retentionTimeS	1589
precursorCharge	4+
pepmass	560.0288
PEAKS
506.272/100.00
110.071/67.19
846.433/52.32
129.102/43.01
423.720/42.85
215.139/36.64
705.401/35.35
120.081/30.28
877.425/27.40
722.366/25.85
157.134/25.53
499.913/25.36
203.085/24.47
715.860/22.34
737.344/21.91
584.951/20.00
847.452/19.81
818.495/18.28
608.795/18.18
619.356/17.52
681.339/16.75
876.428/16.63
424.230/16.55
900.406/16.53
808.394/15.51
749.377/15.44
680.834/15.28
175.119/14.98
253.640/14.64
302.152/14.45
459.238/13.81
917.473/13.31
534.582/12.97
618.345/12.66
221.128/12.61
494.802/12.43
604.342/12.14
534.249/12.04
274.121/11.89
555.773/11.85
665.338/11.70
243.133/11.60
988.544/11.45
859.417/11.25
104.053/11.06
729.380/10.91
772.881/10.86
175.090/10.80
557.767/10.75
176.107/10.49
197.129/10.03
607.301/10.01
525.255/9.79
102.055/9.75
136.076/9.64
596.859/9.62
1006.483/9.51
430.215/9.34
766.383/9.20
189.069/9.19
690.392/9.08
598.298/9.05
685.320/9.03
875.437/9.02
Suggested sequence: ELLEHAASGHSVFHCLPAYR
Certainty: 0.99
Modified residues: none
Calculated mass: 2236.0848 Da
Matched intensity: 42%
Cleavages seen: 11 of 19
Source protein: Ornithine carbamoyltransferase (arcB, B2UML6)
Protein positions: 246-265
Protein's organism: Akkermansia muciniphila
Order taken from the database: E1-L2, L3-E4, A7-G9, H10-V12, P17-Y19
Ion assignments: 506.272 y4; 110.071 imm H; 215.139 a2; 120.081 imm F; 722.366 y6; 584.951 y16+++; 619.356 y5; 681.339 b13-H2O++ isotope; 808.394 y15++; 680.834 b13-H2O++; 175.119 y1; 253.640 y4++; 555.773 prec-NH3++++; 665.338 y11++; 243.133 b2; 859.417 y7; 772.881 y14++; 557.767 b11-H2O++; 607.301 b12-H2O++; 102.055 a1; 136.076 imm Y; 1006.483 y8; 430.215 y7++; 685.320 y12-NH3++

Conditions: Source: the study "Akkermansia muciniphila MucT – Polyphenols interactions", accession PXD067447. Derived from Akkermansia muciniphila ATCC BAA-835. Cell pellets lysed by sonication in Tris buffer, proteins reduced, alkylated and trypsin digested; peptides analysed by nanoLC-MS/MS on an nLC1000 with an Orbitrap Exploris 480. The sample: strain: MucT (ATCC BAA-835); material: cells; medium: basal medium; treatment: vehicle control; time: 12 h. Digestion: trypsin. The instrument in this experiment was Orbitrap Exploris 480; ions were fragmented by HCD.